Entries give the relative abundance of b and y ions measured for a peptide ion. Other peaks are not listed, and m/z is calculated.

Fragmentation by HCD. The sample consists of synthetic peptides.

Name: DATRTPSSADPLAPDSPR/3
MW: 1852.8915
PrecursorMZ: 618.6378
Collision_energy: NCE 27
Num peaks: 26
187.071 4 b2
272.172 2 y2
286.145 24 y5^2
321.664 7 y6^2
359.204 11 y3
408.696 3 b8^2
426.732 51 y8^2
444.220 5 b4
474.231 4 y4
484.246 3 y9^2
501.728 13 b10^2
545.268 5 b5
550.254 38 b11^2
571.283 100 y5
606.796 16 y12^2
642.321 64 y6
729.353 6 b7
755.405 12 y7
816.385 12 b8
834.421 2 y16^2
852.457 32 y8
887.422 13 b9
967.484 4 y9
1002.449 66 b10
1212.585 4 y12
1283.623 5 b13

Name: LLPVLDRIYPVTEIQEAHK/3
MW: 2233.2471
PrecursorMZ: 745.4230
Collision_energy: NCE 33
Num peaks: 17
147.113 13 y1
227.175 29 b2
284.172 22 y2
355.209 11 y3
484.251 11 y4
576.306 11 y10^2
612.310 20 y5
725.394 19 y6
792.431 11 y13^2
849.944 8 y14^2
854.437 20 y7
906.486 46 y15^2
955.484 44 y8
956.020 19 y16^2
1004.547 100 y17^2
1083.656 8 b9
1151.605 21 y10

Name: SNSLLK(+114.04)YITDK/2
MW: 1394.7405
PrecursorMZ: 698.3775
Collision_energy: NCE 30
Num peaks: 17
147.113 21 y1
202.082 58 b2
262.140 21 y2
289.114 48 b3
363.187 46 y3
402.198 15 b4
476.271 26 y4
497.782 13 y7^2
515.282 13 b5
554.324 7 y8^2
597.840 15 y9^2
639.335 81 y5
757.420 10 b6
881.473 84 y6
994.557 100 y7
1107.641 30 y8
1194.673 38 y9

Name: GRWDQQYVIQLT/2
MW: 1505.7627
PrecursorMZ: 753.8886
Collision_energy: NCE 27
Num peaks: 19
120.066 9 y1
214.130 5 b2
233.150 23 y2
361.208 16 y3
386.180 2 b6^2
467.712 22 b7^2
474.292 6 y4
515.236 8 b4
517.246 47 b8^2
573.788 28 b9^2
637.817 28 b10^2
643.295 7 b5
694.359 22 b11^2
771.353 15 b6
934.417 36 b7
1033.485 100 b8
1146.569 84 b9
1274.628 60 b10
1387.712 2 b11

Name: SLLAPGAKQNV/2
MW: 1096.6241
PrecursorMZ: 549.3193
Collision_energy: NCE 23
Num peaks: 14
201.123 17 b2
232.129 2 y2
314.207 47 b3
357.201 20 y7^2
385.245 29 b4
392.719 6 y8^2
449.261 4 y9^2
488.283 1 y4
490.780 2 b10^2
616.341 3 y6
713.394 100 y7
784.431 21 y8
866.509 3 b9
897.515 8 y9